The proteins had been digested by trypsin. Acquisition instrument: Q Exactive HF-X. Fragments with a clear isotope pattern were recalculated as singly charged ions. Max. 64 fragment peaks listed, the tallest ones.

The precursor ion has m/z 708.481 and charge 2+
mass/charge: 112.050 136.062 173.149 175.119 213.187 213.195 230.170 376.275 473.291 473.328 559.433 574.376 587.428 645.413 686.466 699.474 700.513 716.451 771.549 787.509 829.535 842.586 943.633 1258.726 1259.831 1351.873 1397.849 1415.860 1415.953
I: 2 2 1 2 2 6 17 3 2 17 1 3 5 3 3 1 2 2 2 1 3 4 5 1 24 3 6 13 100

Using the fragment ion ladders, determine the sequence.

The precursor at m/z 708.481 with charge 2+ has a neutral mass of 1414.947 Da.

y ions, from the C-terminus, starting at water plus a proton (19.018):
y1 376.275: +357.257 = K(+229.16)
y2 473.328: +97.053 = P
y3 574.376: +101.048 = T
y4 645.413: +71.037 = A
y5 716.451: +71.038 = A
y6 829.535: +113.084 = L/I
From: last y ion; to: whole peptide (MH+); difference: 586.42 = K(+229.16) with the terminal +229.16

From a start of one proton (1.007), the b ions read from the N-terminal end:
b1 587.428: +586.421 = K(+229.16) with the terminal +229.16
b2 700.513: +113.085 = L/I
b3 771.549: +71.036 = A
b4 842.586: +71.037 = A
b5 943.633: +101.047 = T
What remains between the final b ion and the whole peptide (MH+, less water)? 454.31 = a mass that would fit K(+229.16) + P

Assigned peptide [+229.1629]-K[+229.1629]LAATPK[+229.1629], theoretical mass 1414.948 Da. The steps do not tell L from I, so the letters chosen there are not shown by the ladders.

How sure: 99%
Peak identities: 1415.953 is precursor; 473.328 is y2; 230.170 is whole tag; 587.428 is b1; 943.633 is b5; 842.586 is b4; 376.275 is y1; 574.376 is y3; 645.413 is y4; 829.535 is y6; 771.549 is b3; 716.451 is y5; 700.513 is b2; 699.474 is precursor-H2O++; 559.433 is a1